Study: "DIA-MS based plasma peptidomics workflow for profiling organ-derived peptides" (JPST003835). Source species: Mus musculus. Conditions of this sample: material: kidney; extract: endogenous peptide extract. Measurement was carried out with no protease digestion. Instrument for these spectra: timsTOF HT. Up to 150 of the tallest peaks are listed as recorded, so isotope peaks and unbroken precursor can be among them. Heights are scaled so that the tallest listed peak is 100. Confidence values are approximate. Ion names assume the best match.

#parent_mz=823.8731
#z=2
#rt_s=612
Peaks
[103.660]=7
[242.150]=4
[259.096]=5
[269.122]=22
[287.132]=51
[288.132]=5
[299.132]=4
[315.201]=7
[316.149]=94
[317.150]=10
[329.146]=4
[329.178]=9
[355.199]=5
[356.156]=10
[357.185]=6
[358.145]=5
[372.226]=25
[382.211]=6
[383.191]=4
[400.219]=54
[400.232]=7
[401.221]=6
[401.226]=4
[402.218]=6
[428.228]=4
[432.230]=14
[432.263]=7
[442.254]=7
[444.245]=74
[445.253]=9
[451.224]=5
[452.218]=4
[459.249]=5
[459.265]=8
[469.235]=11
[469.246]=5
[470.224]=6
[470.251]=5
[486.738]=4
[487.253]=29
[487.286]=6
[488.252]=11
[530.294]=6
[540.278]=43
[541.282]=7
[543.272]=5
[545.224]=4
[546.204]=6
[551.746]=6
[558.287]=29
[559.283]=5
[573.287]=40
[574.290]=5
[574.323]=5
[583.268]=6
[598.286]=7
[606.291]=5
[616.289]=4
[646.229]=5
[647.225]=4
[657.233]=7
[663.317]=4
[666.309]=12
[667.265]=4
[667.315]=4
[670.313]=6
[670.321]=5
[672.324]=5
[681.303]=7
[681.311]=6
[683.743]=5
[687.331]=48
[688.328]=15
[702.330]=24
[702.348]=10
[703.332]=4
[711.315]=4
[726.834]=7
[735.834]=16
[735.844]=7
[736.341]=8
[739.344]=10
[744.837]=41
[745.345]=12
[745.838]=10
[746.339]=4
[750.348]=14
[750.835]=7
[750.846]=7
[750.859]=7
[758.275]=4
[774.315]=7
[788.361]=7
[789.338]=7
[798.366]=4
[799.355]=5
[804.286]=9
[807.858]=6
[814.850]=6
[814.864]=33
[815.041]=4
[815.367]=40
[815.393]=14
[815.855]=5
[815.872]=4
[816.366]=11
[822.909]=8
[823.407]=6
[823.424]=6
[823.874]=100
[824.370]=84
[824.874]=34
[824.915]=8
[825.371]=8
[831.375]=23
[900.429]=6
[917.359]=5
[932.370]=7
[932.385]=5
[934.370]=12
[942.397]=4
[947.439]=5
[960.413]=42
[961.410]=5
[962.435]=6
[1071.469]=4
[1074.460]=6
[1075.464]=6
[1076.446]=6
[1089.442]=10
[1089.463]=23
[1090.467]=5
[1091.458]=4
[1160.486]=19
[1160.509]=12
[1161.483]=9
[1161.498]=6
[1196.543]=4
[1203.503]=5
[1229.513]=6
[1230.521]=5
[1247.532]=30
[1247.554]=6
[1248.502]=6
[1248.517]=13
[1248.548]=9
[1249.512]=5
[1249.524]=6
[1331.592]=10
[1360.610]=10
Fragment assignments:
242.150: internal QL
269.122: b3-H2O
287.132: b3
316.149: y3
317.150: y3 isotope
355.199: internal EKP
372.226: a4
382.211: b4-H2O
383.191: b4-NH3
400.219: b4
401.221: b4 isotope
444.245: y4
469.246: b5-H2O
470.224: b5-NH3
487.253: b5
530.294: a6
540.278: b6-H2O
541.282: b6-H2O isotope
545.224: y9++
558.287: b6
573.287: y5
574.290: y5 isotope
666.309: b12++
670.313: b7-NH3
687.331: b7
688.328: b7 isotope
702.330: y6
703.332: y6 isotope
735.834: y13-H2O++
736.341: y13-H2O++ isotope
744.837: y13++
745.345: y13++ isotope
750.348: b14++
750.846: b14++ isotope
788.361: y14++
798.366: b8-H2O
799.355: b8-NH3
814.864: precursor-H2O++
815.367: precursor-NH3++
815.872: precursor-NH3++ isotope
823.874: precursor++
824.370: precursor++ isotope
824.874: precursor++ 2nd isotope
825.371: precursor++ 3rd isotope
831.375: y7
942.397: y8-H2O
960.413: y8
961.410: y8 isotope
1074.460: b10
1075.464: b10 isotope
1089.463: y9
1090.467: y9 isotope
1160.486: y10
1161.483: y10 isotope
1161.498: y10 isotope
1203.503: b11
1229.513: y11-H2O
1230.521: y11-H2O isotope
1247.532: y11
1331.592: b12
1360.610: y12
Interpretation: ASQLSAEEEEEKPAE
Assignment confidence: 0.99
Theoretical neutral mass: 1645.7319 Da | Precursor error: -0.1 ppm | Share of listed intensity explained: 69% | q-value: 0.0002 | Protein match: Homeobox protein Hox-B6 (Hoxb6, P09023) | Protein positions: 210-224 | Neutral mass: 1645.732 Da | Order taken from the database: P13-A14